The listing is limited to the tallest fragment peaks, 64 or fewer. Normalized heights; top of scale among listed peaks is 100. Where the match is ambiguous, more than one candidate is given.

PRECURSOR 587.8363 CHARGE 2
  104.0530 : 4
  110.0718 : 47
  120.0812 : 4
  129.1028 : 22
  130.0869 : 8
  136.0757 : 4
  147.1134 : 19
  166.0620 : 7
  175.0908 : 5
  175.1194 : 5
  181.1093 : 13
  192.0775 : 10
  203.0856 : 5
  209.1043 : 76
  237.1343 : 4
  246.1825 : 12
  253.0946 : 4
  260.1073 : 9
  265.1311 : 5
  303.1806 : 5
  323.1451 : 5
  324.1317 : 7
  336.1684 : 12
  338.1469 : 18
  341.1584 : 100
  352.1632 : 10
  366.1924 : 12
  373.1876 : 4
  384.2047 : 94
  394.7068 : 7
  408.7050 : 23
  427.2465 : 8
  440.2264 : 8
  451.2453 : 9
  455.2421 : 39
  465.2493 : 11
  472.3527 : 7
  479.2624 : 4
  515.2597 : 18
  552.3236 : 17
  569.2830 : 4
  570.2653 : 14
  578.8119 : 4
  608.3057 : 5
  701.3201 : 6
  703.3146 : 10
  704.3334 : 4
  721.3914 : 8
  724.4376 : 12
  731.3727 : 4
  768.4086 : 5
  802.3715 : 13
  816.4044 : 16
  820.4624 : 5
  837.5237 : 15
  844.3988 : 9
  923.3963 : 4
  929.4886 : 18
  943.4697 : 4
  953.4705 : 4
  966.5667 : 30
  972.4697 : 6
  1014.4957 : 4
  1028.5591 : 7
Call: AHELHDLLVK [very high]
Modified residues: none
Calculated monoisotopic mass: 1173.6506 Da
Share of listed intensity explained: 43%
Bonds covered: 7 of 9
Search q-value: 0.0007
Protein: Glutamyl-tRNA(Gln) amidotransferase subunit A (gatA, A0A1M6ITT8)
Position in protein: 9-18
Specificity: one end was not made by the enzyme
Assignments: 209.1043 = b2; 110.0718 = imm. H; 966.5667 = y8; 408.7050 = b7^2+; 129.1028 = y1-H2O; 147.1134 = y1; 338.1469 = b3; 929.4886 = b8; 816.4044 = b7; 837.5237 = y7; 181.1093 = a2; 724.4376 = y6; 246.1825 = y2; 465.2493 = b8^2+; 352.1632 = b6^2+; 703.3146 = b6; 130.0869 = y1-NH3; 1028.5591 = b9; 472.3527 = y4; 479.2624 = internal LHDL; 253.0946 = internal HD

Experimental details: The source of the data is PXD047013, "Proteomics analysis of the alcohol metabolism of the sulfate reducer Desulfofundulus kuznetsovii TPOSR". This one is from Desulfofundulus sp. TPOSR. Experimental condition: strain: TPOSR (DSM 110707); genome: GCF_011393055.1; material: cells; treatment: methanol (20 mM) as electron donor; time: mid-exponential phase. Digestion protease: trypsin. MS instrument: Orbitrap Exploris 480 | fragmentation: HCD.